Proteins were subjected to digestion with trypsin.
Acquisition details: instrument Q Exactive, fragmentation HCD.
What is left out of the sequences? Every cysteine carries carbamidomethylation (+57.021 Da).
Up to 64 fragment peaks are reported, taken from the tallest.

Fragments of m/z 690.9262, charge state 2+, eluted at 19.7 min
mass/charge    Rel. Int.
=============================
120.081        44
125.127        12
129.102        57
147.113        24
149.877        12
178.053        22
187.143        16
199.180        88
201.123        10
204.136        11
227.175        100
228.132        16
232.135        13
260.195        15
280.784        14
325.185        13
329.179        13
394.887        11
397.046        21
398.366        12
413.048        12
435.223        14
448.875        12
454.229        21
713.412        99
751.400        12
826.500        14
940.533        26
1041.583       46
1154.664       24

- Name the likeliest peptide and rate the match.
  * LLLTNLPNLELK: very strong, 99%

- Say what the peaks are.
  {"129.102": "y1-H2O", "147.113": "y1", "199.180": "a2", "227.175": "b2", "228.132": "internal NL", "260.195": "y2", "325.185": "internal NLP", "329.179": "internal LTN", "454.229": "internal PNLE", "713.412": "y6", "826.500": "y7", "940.533": "y8", "1041.583": "y9", "1154.664": "y10"}

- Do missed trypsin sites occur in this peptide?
  No missed cleavages.

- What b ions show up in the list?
  b2.